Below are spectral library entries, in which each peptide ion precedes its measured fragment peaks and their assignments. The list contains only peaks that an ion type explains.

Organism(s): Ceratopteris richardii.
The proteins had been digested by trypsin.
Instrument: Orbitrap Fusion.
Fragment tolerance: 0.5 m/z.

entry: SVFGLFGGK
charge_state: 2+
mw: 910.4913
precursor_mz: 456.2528
mz: [159.11, 187.10, 334.12, 363.29, 408.15, 409.19, 578.34, 579.28, 725.37, 726.36]
ab: [17, 17, 11, 20, 5, 2, 12, 4, 100, 37]
ann: ["a2", "b2", "b3", "y7++", "y4", "y4 iso1", "y6", "y6 iso1", "y7", "y7 iso1"]
How sure: 99%

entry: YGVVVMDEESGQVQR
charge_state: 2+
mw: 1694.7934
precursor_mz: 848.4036
mz: [303.15, 391.20, 419.16, 530.31, 587.24, 657.32, 674.49, 785.32, 786.32, 932.38, 1047.42, 1048.47, 1109.53, 1148.53, 1178.47, 1179.54, 1277.49, 1278.62, 1294.47, 1393.49, 1521.57]
ab: [15, 18, 15, 19, 21, 100, 63, 14, 23, 34, 88, 21, 12, 26, 55, 44, 48, 24, 15, 22, 24]
ann: ["y2", "a4", "b4", "y4", "y5", "y6-NH3", "y6", "y7-H2O", "y7-NH3", "y8", "y9", "y9 iso1", "b10", "b11-H2O", "y10", "y10 iso1", "y11", "y11 iso1", "b12", "b13", "b14"]
How sure: 99%

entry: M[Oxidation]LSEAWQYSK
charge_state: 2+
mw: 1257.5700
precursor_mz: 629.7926
mz: [233.10, 234.15, 261.20, 397.08, 459.12, 525.21, 548.22, 620.46, 711.32, 712.23, 782.34, 783.44, 911.30, 912.38, 981.39, 998.41, 999.47, 1025.42]
ab: [11, 11, 13, 19, 7, 22, 16, 100, 23, 10, 39, 8, 27, 16, 13, 60, 48, 10]
ann: ["a2", "y2", "b2", "y3", "b4-H2O", "y4", "b5", "parent-H2O++", "y5", "y5 iso1", "y6", "y6 iso1", "y7", "y7 iso1", "y8-NH3", "y8", "y8 iso1", "b8"]
How sure: 99%